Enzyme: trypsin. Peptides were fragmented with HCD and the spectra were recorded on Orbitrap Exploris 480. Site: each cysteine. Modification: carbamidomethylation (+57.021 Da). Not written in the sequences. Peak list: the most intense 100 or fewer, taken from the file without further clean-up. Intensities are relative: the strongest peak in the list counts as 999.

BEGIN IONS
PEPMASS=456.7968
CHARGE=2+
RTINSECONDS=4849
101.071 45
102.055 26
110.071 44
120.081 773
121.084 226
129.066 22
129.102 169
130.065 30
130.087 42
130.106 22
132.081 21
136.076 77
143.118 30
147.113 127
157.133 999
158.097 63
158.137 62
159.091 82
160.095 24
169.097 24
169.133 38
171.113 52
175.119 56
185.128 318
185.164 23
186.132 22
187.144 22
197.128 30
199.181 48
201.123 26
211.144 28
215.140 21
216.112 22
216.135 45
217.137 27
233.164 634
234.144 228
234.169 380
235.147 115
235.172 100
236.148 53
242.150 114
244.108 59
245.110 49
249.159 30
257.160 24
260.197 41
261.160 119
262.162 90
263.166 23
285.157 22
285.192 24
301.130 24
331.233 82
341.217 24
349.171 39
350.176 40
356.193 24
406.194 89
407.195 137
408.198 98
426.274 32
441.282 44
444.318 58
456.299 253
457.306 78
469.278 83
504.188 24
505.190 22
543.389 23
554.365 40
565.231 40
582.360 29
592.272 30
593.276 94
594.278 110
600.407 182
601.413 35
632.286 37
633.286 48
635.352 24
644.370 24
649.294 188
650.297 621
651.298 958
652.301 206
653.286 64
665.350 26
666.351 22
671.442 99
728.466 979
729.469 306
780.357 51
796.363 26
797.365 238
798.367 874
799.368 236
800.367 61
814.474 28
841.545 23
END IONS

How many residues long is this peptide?
10 residues in total.

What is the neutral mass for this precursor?
911.579 Da = 2 × (m/z − 1.00728).

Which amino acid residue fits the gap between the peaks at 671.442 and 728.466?
Observed difference: 57.024. Matching residue: glycine (G). Residue mass: 57.021.

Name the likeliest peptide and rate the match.
- ALGAGVLALK, 0.99

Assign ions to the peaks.
y1-H2O = 129.102, y1-NH3 = 130.087, y1-H2O isotope = 130.106, y1 = 147.113, a2 = 157.133, a2 isotope = 158.137, b2 = 185.128, b2 isotope = 186.132, b3 = 242.150, y2 = 260.197, int(GAGV) = 285.157, y3 = 331.233, int(AGVL) = 341.217, a6 = 441.282, y4 = 444.318, b6 = 469.278, y5 = 543.389, a7 = 554.365, b7 = 582.360, y6 = 600.407, y6 isotope = 601.413, y7 = 671.442, y8 = 728.466, y8 isotope = 729.469, y9 = 841.545
Likely co-fragmented peptide: IFGWGDSK, 2+, precursor 455.23. Ions: y2 = 234.144, b2 = 261.160, y3 = 349.171, y4 = 406.194, y5 = 592.272, y6 = 649.294, y7 = 796.363